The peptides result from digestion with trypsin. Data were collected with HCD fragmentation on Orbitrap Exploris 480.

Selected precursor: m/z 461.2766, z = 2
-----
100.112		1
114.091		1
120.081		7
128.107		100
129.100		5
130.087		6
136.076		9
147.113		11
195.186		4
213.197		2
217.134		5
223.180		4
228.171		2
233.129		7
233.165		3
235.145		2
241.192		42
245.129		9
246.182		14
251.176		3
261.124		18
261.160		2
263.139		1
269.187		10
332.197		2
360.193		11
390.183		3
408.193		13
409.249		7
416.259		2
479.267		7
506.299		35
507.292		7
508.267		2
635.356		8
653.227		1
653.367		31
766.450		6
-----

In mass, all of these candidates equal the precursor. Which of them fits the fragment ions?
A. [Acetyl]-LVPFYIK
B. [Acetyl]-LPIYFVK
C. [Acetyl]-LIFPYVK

Answer: C

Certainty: 90%
Labelled peaks:
  128.107 a1+
  241.192 a2+
  506.299 y4+
  653.367 y5+
  261.124 internal PY
  246.182 y2+
  408.193 internal FPY
  147.113 y1+
  360.193 internal PYV
  269.187 b2+
  245.129 internal FP
  136.076 imm. Y
  409.249 y3+
  233.129 internal PY-CO
  120.081 imm. F
  130.087 y1-NH3+
  766.450 y6+
  217.134 internal FP-CO
  251.176 b2-H2O+
  233.165 internal IF-CO
  261.160 internal IF
  235.145 internal YV-CO
  416.259 b3+
  228.171 y2-H2O+
  263.139 internal YV